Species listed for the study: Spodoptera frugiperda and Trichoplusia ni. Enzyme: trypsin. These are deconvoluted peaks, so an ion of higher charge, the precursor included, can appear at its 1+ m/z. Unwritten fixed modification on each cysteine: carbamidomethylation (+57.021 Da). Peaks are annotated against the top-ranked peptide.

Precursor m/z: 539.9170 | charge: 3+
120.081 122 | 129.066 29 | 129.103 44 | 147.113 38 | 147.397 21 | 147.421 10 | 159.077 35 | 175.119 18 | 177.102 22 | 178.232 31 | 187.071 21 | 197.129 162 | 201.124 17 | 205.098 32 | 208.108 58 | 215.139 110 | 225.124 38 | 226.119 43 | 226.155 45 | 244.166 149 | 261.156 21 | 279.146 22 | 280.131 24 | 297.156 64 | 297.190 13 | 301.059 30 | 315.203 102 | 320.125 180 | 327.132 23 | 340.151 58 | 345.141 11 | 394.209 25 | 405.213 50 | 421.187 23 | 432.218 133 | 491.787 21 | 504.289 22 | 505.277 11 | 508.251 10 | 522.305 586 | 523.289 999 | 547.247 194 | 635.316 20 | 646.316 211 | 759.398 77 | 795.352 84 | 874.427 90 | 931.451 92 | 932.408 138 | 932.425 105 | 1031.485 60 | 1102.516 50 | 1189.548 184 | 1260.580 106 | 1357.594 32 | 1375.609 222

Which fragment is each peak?
1375.609 -> y12, 1189.548 -> y10, 932.408 -> y7, 215.139 -> a2, 1260.580 -> y11, 795.352 -> y6, 1031.485 -> y8, 340.151 -> b3-H2O, 1102.516 -> y9, 129.103 -> y1-H2O, 147.113 -> y1, 225.124 -> b2-H2O, 1357.594 -> b12, 421.187 -> y3, 261.156 -> y2, 635.316 -> y5, 345.141 -> internal-DASA

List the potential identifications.
EIDASAVHCLTCNK (prob. 99%)

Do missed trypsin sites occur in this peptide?
It has none.

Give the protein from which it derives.
Uncharacterized protein LOC113494730 (LOC113494730, A0A7E5VL01, Trichoplusia ni), residues 166 to 179.

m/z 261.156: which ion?
m/z 261.156 is y2: the last 2 residues (NK), charge 1+.